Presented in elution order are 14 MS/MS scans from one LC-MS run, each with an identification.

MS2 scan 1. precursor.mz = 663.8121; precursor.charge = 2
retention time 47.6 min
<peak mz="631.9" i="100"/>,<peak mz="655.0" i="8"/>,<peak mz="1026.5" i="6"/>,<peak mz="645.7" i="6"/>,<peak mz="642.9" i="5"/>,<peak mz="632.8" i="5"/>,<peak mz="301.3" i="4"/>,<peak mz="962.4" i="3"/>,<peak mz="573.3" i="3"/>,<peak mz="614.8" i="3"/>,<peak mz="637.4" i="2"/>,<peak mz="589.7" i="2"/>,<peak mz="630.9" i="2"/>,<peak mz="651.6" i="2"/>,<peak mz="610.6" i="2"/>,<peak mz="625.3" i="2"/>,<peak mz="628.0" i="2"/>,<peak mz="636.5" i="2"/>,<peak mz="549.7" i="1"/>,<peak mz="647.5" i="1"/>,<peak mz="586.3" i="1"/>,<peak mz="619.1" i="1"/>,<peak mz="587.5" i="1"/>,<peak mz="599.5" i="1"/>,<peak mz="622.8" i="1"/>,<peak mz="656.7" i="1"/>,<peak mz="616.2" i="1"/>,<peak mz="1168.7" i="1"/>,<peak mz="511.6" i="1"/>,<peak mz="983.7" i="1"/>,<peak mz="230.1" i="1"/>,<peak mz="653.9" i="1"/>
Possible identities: {"(tmt)-APLC(cam)SSM(ox)C(cam)R": "90%"}
Theoretical neutral mass: 1325.6093 Da; Backbone bonds with an ion: 1 of 8
Identified fragments: precursor-H2O++ at 655.0, y8 at 1026.5, b1 at 301.3

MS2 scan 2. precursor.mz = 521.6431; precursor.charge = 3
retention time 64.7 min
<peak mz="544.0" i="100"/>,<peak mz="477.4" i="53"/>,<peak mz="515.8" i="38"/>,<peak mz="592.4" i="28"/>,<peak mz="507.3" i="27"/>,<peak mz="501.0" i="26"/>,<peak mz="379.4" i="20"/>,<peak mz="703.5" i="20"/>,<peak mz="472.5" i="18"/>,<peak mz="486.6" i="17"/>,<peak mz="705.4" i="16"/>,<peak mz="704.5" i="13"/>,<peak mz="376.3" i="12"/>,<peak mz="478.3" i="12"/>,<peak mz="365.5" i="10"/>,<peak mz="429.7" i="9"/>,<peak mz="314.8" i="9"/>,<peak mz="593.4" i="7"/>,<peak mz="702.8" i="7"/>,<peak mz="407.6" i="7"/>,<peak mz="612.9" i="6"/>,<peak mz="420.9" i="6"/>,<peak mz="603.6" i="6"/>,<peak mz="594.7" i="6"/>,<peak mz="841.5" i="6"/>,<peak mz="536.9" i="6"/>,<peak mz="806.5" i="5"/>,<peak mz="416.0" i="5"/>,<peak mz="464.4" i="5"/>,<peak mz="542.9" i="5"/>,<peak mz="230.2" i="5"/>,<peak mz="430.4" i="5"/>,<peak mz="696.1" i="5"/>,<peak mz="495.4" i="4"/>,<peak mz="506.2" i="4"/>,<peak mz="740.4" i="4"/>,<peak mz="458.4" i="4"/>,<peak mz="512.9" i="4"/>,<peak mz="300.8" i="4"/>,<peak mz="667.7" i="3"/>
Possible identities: {"(tmt)-RLEETIDTK(tmt)": "99%"}
Theoretical neutral mass: 1561.9081 Da; Backbone bonds with an ion: 6 of 8
Identified fragments: b7++ at 544.0, y2 at 477.4, precursor-H2O+++ at 515.8, y3 at 592.4, b4++ at 379.4, b6++ at 486.6, y4 at 705.4, y1 at 376.3, y2 13C at 478.3, b5++ at 429.7, b3++ at 314.8, y3 13C at 593.4, b5-NH3 at 841.5, y5 at 806.5

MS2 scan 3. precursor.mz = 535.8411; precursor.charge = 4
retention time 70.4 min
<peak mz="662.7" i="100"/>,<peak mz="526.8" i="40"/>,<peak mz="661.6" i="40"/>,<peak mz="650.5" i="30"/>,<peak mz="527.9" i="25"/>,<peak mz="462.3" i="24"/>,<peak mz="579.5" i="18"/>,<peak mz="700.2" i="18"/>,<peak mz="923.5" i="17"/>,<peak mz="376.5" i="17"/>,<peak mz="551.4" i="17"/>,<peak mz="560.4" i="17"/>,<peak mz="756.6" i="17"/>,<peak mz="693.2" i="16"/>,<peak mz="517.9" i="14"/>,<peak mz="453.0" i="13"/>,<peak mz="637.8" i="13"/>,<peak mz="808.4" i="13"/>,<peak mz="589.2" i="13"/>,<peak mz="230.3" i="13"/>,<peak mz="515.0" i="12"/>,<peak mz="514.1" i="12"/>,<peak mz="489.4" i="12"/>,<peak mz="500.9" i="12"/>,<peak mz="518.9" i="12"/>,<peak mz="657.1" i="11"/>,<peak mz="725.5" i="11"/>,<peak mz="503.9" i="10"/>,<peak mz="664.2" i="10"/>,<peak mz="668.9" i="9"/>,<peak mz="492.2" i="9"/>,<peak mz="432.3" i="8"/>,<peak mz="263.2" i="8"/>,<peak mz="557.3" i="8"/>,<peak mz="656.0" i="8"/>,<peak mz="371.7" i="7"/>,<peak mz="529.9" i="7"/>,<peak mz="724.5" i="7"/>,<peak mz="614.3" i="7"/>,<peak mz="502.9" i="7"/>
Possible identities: {"(tmt)-REVQVGEK(tmt)PVAIK(tmt)": "99%"}
Theoretical neutral mass: 2139.3348 Da; Backbone bonds with an ion: 7 of 12
Identified fragments: y8++ at 650.5, y9++ at 700.2, y3 at 560.4, y5 at 756.6, b8++ at 693.2, y2 at 489.4, b4-NH3 at 725.5, y6++ at 557.3, b4++ at 371.7, b4-H2O at 724.5, b3 at 614.3

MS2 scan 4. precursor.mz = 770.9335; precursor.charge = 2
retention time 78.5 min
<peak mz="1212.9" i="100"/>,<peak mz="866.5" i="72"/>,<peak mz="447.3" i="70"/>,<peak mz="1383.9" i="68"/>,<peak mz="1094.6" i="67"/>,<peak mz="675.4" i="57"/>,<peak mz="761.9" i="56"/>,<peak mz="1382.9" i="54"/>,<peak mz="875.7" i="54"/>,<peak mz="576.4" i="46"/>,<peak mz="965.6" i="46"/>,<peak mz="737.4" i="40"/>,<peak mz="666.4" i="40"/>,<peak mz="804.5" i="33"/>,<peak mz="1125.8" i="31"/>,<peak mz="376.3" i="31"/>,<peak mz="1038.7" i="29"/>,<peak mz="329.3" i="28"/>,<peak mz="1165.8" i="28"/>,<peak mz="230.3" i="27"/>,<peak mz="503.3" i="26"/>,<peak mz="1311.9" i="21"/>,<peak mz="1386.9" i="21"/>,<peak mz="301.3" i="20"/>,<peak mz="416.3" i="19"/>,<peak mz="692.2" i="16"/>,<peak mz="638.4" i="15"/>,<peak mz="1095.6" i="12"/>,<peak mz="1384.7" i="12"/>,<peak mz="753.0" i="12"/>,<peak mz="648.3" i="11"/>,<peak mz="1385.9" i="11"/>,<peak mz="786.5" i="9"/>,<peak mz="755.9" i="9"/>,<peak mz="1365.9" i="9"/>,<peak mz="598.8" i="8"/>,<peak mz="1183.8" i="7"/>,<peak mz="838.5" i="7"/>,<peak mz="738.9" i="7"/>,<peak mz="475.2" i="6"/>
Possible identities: {"(tmt)-VSSYAEVEAK(tmt)": "99%"}
Theoretical neutral mass: 1539.8550 Da; Backbone bonds with an ion: 9 of 9
Identified fragments: b6 at 866.5, y2 at 447.3, b8 at 1094.6, y4 at 675.4, precursor-H2O++ at 761.9, y6 at 875.7, y3 at 576.4, b7 at 965.6, b5 at 737.4, b4 at 666.4, y5 at 804.5, y8 at 1125.8, y1 at 376.3, y7 at 1038.7, b1 at 329.3, b9 at 1165.8, b3 at 503.3, a1 at 301.3, b2 at 416.3, a4 at 638.4, b8 13C at 1095.6, b4-H2O at 648.3, y5-H2O at 786.5, a6 at 838.5, a3 at 475.2

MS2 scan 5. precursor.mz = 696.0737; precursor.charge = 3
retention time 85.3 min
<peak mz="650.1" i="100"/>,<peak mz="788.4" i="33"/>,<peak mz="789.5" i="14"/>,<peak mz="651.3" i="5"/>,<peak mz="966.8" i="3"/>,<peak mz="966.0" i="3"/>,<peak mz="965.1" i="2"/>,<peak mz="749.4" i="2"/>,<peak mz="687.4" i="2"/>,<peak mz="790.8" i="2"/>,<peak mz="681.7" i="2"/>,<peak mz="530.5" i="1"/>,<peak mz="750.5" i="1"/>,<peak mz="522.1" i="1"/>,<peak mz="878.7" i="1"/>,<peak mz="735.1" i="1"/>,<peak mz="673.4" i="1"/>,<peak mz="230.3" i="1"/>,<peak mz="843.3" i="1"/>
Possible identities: {"(tmt)-TATGLDPAAPGRPYLK(tmt)": "90%"}
Theoretical neutral mass: 2085.1988 Da; Backbone bonds with an ion: 3 of 15
Identified fragments: y10++ at 650.1, b6 at 788.4, b6 13C at 789.5, y4 at 749.4, y4 13C at 750.5, b5 at 673.4

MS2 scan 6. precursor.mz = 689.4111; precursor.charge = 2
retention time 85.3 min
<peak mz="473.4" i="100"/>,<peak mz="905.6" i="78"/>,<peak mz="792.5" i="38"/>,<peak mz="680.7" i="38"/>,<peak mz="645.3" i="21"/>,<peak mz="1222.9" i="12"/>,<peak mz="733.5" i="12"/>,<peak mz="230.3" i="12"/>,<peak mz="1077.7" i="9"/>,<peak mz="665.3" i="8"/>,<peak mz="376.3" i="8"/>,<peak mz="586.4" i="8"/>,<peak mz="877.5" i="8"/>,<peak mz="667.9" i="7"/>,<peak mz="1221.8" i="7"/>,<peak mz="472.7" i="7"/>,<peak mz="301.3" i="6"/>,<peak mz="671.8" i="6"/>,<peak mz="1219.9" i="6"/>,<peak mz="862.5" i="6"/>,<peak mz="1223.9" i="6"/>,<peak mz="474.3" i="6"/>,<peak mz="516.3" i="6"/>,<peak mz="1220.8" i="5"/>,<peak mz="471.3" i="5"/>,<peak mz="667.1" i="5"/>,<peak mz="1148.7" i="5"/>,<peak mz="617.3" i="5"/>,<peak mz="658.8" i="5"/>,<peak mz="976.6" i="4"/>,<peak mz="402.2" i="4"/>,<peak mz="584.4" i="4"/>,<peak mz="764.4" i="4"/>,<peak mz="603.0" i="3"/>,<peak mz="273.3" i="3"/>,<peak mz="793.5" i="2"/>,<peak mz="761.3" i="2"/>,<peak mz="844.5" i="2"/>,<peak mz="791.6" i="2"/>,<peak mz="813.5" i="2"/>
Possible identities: {"(tmt)-ATNEFIPK(tmt)": "99%"}
Theoretical neutral mass: 1376.8069 Da; Backbone bonds with an ion: 7 of 7
Identified fragments: y2 at 473.4, b6 at 905.6, b5 at 792.5, precursor-H2O++ at 680.7, b4 at 645.3, y4 at 733.5, y7 at 1077.7, y1 at 376.3, y3 at 586.4, a6 at 877.5, b1 at 301.3, y5 at 862.5, y2 13C at 474.3, b3 at 516.3, a4 at 617.3, y6 at 976.6, b2 at 402.2, a5 at 764.4, a1 at 273.3, b5 13C at 793.5, y5-H2O at 844.5

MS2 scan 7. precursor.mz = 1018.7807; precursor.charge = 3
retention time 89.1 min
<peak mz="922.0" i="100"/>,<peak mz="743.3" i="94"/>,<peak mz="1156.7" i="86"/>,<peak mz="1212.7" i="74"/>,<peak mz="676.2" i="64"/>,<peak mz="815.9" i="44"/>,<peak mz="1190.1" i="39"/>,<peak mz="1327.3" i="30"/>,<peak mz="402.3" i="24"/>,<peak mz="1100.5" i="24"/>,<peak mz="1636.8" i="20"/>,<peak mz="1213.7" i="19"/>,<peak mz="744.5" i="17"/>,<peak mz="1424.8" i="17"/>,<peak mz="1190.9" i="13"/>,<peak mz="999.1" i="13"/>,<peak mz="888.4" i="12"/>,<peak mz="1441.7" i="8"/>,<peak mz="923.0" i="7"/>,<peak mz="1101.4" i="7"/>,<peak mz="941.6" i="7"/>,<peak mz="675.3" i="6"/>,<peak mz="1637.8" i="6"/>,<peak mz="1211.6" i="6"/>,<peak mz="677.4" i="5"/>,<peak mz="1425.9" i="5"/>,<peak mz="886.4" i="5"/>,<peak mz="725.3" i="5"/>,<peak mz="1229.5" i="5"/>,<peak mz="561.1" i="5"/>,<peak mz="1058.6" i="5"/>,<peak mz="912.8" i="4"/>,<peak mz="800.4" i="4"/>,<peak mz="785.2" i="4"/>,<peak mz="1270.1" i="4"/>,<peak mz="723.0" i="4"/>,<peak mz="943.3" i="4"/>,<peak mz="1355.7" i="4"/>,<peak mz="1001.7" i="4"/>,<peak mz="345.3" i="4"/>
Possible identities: {"(tmt)-DSEDPLGGPDPDGERDDEADPEDGGLR": "99%"}
Theoretical neutral mass: 3053.3173 Da; Backbone bonds with an ion: 10 of 26
Identified fragments: y17++ at 922.0, y7 at 743.3, b20++ at 1156.7, b10 at 1212.7, b4 at 676.2, y15++ at 815.9, y23++ at 1190.1, b23++ at 1327.3, y4 at 402.3, b10 13C at 1213.7, y7 13C at 744.5, b12 at 1424.8, b17++ at 999.1, b16++ at 941.6, b4 13C at 677.4, b12 13C at 1425.9, b6 at 886.4, b3 at 561.1, y10 at 1058.6, y13++ at 723.0

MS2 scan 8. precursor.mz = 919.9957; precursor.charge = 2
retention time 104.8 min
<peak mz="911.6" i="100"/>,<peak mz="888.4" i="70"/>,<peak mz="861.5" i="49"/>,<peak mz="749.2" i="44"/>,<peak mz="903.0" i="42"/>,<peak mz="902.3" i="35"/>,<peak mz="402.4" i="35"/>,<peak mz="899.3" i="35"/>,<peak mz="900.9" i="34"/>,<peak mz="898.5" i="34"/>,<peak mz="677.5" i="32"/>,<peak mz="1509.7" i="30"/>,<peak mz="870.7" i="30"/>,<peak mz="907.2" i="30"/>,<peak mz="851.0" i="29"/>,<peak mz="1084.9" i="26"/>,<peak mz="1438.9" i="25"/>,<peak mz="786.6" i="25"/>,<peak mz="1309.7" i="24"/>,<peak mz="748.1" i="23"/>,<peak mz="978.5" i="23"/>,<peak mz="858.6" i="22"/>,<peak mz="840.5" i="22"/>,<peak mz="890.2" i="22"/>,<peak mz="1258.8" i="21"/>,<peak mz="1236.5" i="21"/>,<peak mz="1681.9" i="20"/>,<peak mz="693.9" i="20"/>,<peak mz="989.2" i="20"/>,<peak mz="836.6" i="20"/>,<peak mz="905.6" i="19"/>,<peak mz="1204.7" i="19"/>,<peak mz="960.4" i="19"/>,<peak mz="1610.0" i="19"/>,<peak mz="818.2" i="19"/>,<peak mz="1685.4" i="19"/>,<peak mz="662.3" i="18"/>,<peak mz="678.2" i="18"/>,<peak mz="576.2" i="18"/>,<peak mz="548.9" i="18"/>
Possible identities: {"(tmt)-TTGSTALTQAFEGAVR": "90%"}
Theoretical neutral mass: 1837.9737 Da; Backbone bonds with an ion: 5 of 15
Identified fragments: b7 at 861.5, y7 at 749.2, y4 at 402.4, b5 at 677.5, y9 at 978.5, y9-H2O at 960.4, b4 at 576.2

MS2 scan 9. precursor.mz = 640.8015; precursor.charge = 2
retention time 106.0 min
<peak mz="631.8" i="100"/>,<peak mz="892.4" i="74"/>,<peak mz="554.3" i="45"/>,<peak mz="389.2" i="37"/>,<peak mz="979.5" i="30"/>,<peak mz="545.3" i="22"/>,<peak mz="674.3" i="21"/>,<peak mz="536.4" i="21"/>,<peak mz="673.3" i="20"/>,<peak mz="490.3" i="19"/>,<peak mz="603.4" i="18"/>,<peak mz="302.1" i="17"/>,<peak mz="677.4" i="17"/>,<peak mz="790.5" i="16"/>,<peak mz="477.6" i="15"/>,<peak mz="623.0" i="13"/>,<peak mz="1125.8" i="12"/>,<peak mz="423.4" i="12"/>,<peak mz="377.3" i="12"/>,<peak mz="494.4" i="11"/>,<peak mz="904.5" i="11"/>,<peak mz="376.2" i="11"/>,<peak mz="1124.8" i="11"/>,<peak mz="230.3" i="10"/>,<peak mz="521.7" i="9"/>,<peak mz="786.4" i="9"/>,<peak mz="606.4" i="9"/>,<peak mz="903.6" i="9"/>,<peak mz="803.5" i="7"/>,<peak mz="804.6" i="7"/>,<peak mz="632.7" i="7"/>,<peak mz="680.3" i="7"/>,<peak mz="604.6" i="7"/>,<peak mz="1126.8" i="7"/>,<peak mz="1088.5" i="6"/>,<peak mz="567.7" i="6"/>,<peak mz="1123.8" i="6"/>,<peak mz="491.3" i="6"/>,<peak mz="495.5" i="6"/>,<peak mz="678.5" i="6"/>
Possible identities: {"(ac)-MQSPDSGFTIR": "99%"}
Theoretical neutral mass: 1279.5867 Da; Backbone bonds with an ion: 6 of 10
Identified fragments: precursor-H2O++ at 631.8, y8 at 892.4, y10++ at 554.3, y3 at 389.2, y9 at 979.5, y10-H2O++ at 545.3, y4 at 536.4, y9++ at 490.3, b2 at 302.1, y6 at 680.3, b10-H2O at 1088.5

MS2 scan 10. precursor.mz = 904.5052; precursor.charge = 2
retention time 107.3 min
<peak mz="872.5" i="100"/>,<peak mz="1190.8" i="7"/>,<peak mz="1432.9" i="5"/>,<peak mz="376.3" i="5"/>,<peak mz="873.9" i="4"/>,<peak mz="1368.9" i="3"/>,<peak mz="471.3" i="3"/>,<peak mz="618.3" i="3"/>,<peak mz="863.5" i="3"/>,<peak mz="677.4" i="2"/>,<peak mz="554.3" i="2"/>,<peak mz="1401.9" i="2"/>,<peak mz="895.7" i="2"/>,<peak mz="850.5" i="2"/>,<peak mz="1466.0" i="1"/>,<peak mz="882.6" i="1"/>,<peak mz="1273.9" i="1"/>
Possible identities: {"(tmt)-IGAM(ox)PTTTIWDK(tmt)": "90%"}
Theoretical neutral mass: 1806.9956 Da; Backbone bonds with an ion: 4 of 11
Identified fragments: y8 at 1190.8, b11 at 1432.9, y1 at 376.3, b3 at 471.3, b4 at 618.3, y3 at 677.4

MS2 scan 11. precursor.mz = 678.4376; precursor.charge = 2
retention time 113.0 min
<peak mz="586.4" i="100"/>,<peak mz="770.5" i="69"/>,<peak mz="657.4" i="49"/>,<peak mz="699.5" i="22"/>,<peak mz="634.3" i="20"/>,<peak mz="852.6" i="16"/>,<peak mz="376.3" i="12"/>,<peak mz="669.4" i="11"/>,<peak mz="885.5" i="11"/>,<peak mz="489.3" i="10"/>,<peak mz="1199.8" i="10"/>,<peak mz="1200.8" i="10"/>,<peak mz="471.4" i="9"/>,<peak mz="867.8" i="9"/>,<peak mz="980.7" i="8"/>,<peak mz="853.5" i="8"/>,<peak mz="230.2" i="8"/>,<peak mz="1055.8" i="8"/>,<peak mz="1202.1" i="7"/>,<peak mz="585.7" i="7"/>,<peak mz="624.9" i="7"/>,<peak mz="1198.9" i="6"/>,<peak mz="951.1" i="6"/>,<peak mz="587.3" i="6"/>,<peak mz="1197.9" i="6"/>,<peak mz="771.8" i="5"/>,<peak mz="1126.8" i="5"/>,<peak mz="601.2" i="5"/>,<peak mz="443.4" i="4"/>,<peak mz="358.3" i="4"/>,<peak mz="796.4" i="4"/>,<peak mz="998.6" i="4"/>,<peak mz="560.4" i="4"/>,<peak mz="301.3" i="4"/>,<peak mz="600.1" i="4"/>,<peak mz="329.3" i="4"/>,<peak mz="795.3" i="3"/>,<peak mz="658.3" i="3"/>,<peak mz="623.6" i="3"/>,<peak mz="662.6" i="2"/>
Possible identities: {"(tmt)-AGLDLPALK(tmt)": "99%"}
Theoretical neutral mass: 1354.8590 Da; Backbone bonds with an ion: 8 of 8
Identified fragments: b4 at 586.4, y5 at 770.5, y4 at 657.4, b5 at 699.5, y1 at 376.3, precursor-H2O++ at 669.4, y6 at 885.5, y2 at 489.3, b3 at 471.4, b8 at 980.7, y8 at 1055.8, b4 13C at 587.3, a3 at 443.4, b6 at 796.4, y7 at 998.6, y3 at 560.4, b1 at 301.3, y4++ at 329.3, y4 13C at 658.3

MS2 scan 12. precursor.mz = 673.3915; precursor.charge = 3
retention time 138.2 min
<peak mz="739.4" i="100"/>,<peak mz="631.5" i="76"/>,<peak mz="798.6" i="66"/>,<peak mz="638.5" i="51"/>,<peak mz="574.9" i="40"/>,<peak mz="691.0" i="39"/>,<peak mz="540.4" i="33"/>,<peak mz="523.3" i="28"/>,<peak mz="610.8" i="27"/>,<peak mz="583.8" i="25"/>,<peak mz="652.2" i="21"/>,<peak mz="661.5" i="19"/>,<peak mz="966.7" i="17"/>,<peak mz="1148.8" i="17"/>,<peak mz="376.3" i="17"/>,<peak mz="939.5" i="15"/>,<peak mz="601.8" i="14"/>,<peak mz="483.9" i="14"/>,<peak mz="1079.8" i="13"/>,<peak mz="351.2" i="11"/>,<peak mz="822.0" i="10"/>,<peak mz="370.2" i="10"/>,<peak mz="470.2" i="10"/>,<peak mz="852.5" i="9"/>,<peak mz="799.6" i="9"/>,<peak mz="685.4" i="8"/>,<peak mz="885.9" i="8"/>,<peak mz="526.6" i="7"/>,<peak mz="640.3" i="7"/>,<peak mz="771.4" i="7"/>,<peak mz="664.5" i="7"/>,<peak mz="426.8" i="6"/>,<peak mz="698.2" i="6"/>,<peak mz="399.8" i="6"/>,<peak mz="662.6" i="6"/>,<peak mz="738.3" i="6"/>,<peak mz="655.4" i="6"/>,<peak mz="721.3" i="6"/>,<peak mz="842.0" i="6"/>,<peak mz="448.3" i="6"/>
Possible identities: {"(tmt)-INVEIPALSITDM(ox)K(tmt)": "99%"}
Theoretical neutral mass: 2017.1535 Da; Backbone bonds with an ion: 10 of 13
Identified fragments: y4 at 739.4, b10-H2O++ at 631.5, b5 at 798.6, y3 at 638.5, b9-H2O++ at 574.9, b11++ at 691.0, b8++ at 540.4, y2 at 523.3, y9++ at 610.8, b9++ at 583.8, b7 at 966.7, b9-H2O at 1148.8, y1 at 376.3, y6 at 939.5, b7++ at 483.9, b8 at 1079.8, b13++ at 822.0, y4++ at 370.2, y6++ at 470.2, y5 at 852.5, b5 13C at 799.6, b4 at 685.4, y5++ at 426.8, b5++ at 399.8, b6++ at 448.3

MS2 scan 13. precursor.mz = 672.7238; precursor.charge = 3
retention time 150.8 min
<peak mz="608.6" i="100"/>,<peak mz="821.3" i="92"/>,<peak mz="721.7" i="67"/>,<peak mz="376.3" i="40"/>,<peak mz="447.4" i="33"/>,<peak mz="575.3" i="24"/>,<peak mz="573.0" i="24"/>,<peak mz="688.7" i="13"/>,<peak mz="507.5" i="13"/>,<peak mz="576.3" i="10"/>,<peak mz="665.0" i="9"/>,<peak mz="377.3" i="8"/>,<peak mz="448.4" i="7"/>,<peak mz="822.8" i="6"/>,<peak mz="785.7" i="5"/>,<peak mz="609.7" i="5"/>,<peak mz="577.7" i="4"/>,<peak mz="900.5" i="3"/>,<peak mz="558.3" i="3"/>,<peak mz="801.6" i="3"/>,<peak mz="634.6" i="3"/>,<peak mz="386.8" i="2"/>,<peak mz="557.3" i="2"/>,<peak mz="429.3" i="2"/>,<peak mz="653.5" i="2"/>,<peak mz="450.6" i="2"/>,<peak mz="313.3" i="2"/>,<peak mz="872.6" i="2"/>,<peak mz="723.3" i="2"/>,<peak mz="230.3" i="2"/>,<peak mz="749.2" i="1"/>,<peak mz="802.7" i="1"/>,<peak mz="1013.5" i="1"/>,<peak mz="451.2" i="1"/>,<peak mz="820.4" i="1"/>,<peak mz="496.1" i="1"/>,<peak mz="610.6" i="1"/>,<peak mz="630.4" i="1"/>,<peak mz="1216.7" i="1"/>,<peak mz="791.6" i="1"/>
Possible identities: {"(tmt)-EAAEAAQLMALLQAK(tmt)": "99%"}
Theoretical neutral mass: 2015.1491 Da; Backbone bonds with an ion: 10 of 14
Identified fragments: b10++ at 608.6, b14++ at 821.3, b12++ at 721.7, y1 at 376.3, y2 at 447.4, y3 at 575.3, b9++ at 573.0, y4 at 688.7, b8++ at 507.5, y3 13C at 576.3, b11++ at 665.0, y1 13C at 377.3, y2 13C at 448.4, b7 at 900.5, y3-NH3 at 558.3, y5 at 801.6, b6++ at 386.8, y3-H2O at 557.3, y2-H2O at 429.3, y6 at 872.6, y5 13C at 802.7, b8 at 1013.5, b4 at 630.4

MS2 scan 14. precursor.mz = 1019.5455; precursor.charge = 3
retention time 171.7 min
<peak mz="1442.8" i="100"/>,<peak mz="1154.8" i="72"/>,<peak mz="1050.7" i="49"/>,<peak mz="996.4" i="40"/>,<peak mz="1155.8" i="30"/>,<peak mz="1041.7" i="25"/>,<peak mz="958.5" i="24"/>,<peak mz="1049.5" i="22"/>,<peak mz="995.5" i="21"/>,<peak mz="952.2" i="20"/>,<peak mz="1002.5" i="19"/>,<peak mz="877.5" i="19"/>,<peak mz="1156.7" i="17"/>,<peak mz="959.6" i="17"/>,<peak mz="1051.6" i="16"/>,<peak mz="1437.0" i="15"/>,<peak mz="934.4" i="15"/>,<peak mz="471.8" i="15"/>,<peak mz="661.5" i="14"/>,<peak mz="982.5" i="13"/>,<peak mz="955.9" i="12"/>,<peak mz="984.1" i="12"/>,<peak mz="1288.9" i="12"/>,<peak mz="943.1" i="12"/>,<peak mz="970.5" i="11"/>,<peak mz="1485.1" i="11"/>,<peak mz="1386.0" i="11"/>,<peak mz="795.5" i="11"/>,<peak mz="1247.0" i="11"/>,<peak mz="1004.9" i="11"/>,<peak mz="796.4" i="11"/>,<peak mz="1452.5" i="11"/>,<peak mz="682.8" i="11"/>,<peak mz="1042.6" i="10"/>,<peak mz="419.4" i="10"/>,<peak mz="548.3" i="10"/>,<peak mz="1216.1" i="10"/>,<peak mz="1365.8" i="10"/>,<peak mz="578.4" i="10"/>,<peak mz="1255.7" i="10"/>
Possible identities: {"(tmt)-APNAVIFVIPAADLGETVDGSEIEMIR": "90%"}
Theoretical neutral mass: 3055.6103 Da; Backbone bonds with an ion: 9 of 26
Identified fragments: b9 at 1154.8, b9 13C at 1155.8, b8 at 1041.7, y9 at 1049.5, y18++ at 952.2, y7 at 877.5, y8 at 934.4, y5 at 661.5, y18-H2O++ at 943.1, b6 at 795.5, b18++ at 1004.9, b8 13C at 1042.6, y3 at 419.4, y4 at 548.3, a12 at 1365.8

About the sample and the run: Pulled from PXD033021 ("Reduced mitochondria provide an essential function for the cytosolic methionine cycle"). The sample analysed here came from Paratrimastix pyriformis. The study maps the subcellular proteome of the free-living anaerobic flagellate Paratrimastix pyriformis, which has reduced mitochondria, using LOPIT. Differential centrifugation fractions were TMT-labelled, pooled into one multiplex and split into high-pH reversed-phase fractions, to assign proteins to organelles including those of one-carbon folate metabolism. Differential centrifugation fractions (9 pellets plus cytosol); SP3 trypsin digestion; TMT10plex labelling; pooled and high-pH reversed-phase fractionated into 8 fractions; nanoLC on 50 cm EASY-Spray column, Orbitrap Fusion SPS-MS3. Experimental condition: material: cells; tmt channels: differential centrifugation subcellular fractions (LOPIT). The proteins had been digested by trypsin. The peptide ions were fragmented by CID; the mass spectrometer was Orbitrap Fusion. Fragments were measured at unit resolution, so match them within 0.5 m/z.